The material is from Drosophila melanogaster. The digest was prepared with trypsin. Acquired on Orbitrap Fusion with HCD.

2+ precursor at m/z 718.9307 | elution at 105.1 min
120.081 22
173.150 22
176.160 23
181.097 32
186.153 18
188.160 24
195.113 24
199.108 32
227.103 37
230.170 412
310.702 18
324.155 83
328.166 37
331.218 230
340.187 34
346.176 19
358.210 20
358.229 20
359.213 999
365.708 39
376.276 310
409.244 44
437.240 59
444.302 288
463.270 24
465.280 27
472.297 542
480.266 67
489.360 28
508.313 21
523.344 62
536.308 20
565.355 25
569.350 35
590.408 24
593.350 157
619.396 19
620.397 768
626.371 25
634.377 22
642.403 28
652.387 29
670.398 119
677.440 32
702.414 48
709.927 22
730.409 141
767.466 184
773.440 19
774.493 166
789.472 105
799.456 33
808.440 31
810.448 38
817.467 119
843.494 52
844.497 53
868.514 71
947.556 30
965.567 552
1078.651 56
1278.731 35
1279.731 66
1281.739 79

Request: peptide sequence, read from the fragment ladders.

The precursor has m/z 718.9307 and charge 2+, which gives a neutral mass of 1435.847 Da.

y series, C-terminal end first, starting from the mass of water plus a proton (19.018):
y1 376.276: +357.258 = K(+229.16)
y2 523.344: +147.068 = F
y3 620.397: +97.053 = P
y4 767.466: +147.069 = F
y5 868.514: +101.048 = T
y6 965.567: +97.053 = P
y7 1078.651: +113.084 = L/I
MH+ minus the last y ion: 358.20 = E with the terminal +229.16

We read the b series from the N-terminus, starting from a proton (1.007):
b1 359.213: +358.206 = E with the terminal +229.16
b2 472.297: +113.084 = L/I
b3 569.350: +97.053 = P
b4 670.398: +101.048 = T
b5 817.467: +147.069 = F
From the last b ion to the whole peptide (MH+ - H2O): 601.38 = an unresolved gap

The matched peptide is [TMT6plex]-EIPTFPFK[TMT6plex], calculated mass 1435.848 Da. Caveat: nothing in these steps tells L from I.

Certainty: secure, 99%
Annotation: 120.081 is F immonium, 181.097 is internal PT-H2O, 199.108 is internal PT, 230.170 is tag ion, 328.166 is internal PTF-H2O, 331.218 is a1, 346.176 is internal PTF, 359.213 is b1, 376.276 is y1, 444.302 is a2, 472.297 is b2, 523.344 is y2, 569.350 is b3, 620.397 is y3, 642.403 is a4, 652.387 is b4-H2O, 670.398 is b4, 709.927 is parent-H2O²⁺, 767.466 is y4, 789.472 is a5, 799.456 is b5-H2O, 817.467 is b5, 868.514 is y5, 947.556 is y6-H2O, 965.567 is y6, 1078.651 is y7
Probable second peptide in the scan: [TMT6plex]-SYLHLPPEIVPSTLK[TMT6plex] [z=3] - 480.266 is b2, 489.360 is y2, 590.408 is y3, 593.350 is b3, 677.440 is y4, 730.409 is b4, 774.493 is y5, 843.494 is b5, 1279.731 is b9